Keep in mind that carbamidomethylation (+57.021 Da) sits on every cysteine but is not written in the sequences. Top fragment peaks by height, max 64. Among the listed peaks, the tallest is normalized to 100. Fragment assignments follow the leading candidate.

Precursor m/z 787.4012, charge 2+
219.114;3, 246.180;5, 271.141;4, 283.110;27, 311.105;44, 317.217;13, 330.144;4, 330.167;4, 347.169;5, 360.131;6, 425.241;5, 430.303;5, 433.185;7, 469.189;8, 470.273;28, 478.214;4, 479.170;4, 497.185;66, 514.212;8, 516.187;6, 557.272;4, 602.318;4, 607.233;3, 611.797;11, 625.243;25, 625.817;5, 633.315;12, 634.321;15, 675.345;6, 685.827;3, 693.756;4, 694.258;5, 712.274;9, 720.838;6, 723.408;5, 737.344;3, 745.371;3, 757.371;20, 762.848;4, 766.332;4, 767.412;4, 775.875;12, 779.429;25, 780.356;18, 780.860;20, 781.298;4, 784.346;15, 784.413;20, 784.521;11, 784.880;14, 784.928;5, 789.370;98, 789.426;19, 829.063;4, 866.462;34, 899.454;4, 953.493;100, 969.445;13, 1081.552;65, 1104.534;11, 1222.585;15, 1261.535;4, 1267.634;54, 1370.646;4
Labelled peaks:
| m/z | ion |
|---|---|
| 470.273 | y4 |
| 899.454 | y8 |
| 625.817 | y11^2 |
| 675.345 | b6 |
| 1104.534 | b10 |
| 767.412 | y7-H2O |
Peptide: [Gln->pyro-Glu]-QLVDHVNVTDPPTR - 60%
Precursor neutral mass: 1572.788 Da

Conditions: This sample is of Arabidopsis thaliana origin. The enzyme used for digestion was trypsin. Instrument = maXis.